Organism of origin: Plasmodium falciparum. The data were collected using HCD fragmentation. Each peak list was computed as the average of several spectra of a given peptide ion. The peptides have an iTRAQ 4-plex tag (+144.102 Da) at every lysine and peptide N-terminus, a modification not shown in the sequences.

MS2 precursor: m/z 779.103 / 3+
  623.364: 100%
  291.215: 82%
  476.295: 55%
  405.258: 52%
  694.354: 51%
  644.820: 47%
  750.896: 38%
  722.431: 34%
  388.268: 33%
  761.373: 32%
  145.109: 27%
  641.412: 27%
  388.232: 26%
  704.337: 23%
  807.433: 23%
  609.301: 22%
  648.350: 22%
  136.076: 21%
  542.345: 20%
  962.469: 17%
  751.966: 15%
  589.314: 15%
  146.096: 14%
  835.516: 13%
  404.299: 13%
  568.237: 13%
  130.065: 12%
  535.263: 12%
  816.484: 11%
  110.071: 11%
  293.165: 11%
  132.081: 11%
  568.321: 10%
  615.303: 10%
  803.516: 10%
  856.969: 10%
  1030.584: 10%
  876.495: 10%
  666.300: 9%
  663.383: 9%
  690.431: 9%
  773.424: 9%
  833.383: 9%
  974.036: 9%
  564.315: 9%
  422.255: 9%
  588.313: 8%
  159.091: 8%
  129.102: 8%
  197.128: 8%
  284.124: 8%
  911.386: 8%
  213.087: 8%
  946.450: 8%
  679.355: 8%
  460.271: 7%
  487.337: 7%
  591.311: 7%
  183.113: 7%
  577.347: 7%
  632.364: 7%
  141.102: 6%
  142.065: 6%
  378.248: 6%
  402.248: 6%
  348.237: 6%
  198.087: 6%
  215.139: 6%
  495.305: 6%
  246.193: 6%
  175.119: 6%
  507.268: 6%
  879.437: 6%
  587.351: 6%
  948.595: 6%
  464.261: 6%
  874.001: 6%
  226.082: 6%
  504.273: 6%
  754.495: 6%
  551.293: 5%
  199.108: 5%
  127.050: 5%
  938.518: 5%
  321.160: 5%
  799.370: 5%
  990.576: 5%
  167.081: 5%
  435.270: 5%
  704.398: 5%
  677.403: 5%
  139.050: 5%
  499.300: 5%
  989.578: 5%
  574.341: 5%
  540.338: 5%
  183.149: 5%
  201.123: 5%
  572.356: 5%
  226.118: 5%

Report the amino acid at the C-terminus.
Lysine [K].

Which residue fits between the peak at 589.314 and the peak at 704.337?
Here the gap is 115.023, a match for aspartate (D) with its residue mass of 115.027.

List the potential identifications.
MLAEDELRDAVLLVFANK (secure)

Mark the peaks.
[(145.109, "tag ion"), (291.215, "y1"), (388.232, "y2-NH3"), (405.258, "y2"), (460.271, "b3"), (476.295, "y3"), (589.314, "b4"), (609.301, "b9^2"), (623.364, "y4"), (644.820, "b10^2"), (694.354, "b11^2"), (704.337, "b5"), (722.431, "y5"), (750.896, "b12^2"), (751.966, "y12^2"), (773.424, "precursor-NH3^3"), (807.433, "b13^2"), (816.484, "y13^2"), (833.383, "b6"), (835.516, "y6"), (856.969, "b14^2"), (874.001, "y14^2"), (938.518, "y15^2"), (948.595, "y7"), (974.036, "y16^2"), (1030.584, "y17^2")]

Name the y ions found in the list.
y1, y2, y3, y4, y5, y6, y7, y12, y13, y14, y15, y16 and y17.

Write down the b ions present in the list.
b3, b4, b5, b6, b9, b10, b11, b12, b13 and b14.